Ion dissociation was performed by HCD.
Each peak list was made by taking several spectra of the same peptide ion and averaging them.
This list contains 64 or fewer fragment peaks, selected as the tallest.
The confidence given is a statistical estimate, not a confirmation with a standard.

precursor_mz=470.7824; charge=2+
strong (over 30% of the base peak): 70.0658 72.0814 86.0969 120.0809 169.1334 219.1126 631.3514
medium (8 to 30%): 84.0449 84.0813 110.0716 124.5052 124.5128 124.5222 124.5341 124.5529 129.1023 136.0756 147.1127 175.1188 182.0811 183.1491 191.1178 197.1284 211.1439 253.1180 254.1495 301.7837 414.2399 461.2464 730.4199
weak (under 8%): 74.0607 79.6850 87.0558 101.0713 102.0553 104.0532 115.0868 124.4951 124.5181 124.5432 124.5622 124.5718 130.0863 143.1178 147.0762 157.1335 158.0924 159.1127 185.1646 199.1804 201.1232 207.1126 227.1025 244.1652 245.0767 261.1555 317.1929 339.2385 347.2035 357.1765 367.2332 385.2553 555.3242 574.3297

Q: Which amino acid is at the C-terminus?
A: R = arginine.

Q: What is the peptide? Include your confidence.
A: LPVGINATR [confident, 99%]

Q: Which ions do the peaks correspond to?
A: y1 at 175.1188; y3 at 347.2035; y4 at 461.2464; y5 at 574.3297; y6 at 631.3514; y7 at 730.4199; y8^2 at 414.2399; b2 at 211.1439; b4 at 367.2332; y1-NH3 at 158.0924; a2 at 183.1491; a4 at 339.2385; PV-CO internal at 169.1334; PV internal at 197.1284; PVG internal at 254.1495; Imm-P at 70.0658; Imm-V at 72.0814; Imm-T at 74.0607; Imm-L/I at 86.0969; Imm-N at 87.0558

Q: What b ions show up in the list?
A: b2 and b4.

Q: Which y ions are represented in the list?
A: y1, y3, y4, y5, y6, y7 and y8.